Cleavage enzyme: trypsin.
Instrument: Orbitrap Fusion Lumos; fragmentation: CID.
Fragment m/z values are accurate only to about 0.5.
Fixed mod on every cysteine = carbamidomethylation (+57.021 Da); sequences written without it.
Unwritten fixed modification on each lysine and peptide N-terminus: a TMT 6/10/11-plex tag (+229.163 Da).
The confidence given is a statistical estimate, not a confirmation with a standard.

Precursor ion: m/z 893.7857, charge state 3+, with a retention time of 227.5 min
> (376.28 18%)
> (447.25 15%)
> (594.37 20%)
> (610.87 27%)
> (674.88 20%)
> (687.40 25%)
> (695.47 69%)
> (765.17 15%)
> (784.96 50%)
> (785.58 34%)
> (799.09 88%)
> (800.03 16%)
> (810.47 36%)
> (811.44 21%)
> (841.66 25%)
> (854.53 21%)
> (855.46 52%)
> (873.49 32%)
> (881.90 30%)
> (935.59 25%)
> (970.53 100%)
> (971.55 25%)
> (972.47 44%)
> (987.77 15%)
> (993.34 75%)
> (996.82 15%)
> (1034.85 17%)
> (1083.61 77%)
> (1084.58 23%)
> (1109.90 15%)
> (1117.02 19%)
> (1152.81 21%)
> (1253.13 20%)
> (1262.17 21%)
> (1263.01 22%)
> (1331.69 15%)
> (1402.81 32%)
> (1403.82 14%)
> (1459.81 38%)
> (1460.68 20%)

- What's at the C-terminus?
  K, that is, lysine.

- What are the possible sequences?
  SLEQWVTEEAGHLCDTFAK, probability 0.99

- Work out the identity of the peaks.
  376.28 y1; 447.25 y2; 594.37 y3; 695.47 y4; 810.47 y5; 970.53 y6; 1083.61 y7; 610.87 y8^2; 674.88 y10^2; 854.53 y13^2; 996.82 y15^2; 687.40 b4; 873.49 b5; 972.47 b6; 1331.69 b9; 1402.81 b10; 1459.81 b11; 799.09 b12^2; 935.59 b14^2; 993.34 b15^2; 1152.81 b18^2; 855.46 b13^2 or b5-H2O; 811.44 y5 iso1; 971.55 y6 iso1; 1084.58 y7 iso1; 1403.82 b10 iso1; 1460.68 b11 iso1

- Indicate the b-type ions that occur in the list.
  b4, b5, b6, b9, b10, b11, b12, b14, b15 and b18.